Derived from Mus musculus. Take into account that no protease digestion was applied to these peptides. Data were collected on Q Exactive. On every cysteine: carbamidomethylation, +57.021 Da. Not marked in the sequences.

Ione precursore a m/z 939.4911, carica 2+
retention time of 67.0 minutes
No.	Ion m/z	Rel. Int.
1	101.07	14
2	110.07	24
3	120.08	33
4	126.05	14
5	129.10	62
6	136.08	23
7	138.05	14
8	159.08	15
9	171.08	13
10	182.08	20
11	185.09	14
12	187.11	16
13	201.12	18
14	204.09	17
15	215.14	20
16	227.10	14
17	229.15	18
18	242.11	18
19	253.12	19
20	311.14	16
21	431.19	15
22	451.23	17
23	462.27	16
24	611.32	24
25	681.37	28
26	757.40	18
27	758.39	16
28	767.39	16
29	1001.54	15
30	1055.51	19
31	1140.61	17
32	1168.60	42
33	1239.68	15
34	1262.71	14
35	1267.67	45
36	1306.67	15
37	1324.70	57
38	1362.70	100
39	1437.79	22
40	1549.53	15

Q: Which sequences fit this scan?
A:
- ASSQLNRPNSLVGITSAY | 0.99

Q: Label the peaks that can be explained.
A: immonium Q at 101.07; immonium Y at 136.08; b2 at 159.08; y1 at 182.08; y2 at 253.12; b7 at 757.40; b10 at 1055.51; a11 at 1140.61; b11 at 1168.60; a12 at 1239.68; b12 at 1267.67; b13-H2O at 1306.67; b13 at 1324.70; b14 at 1437.79

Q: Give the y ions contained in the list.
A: y1 and y2.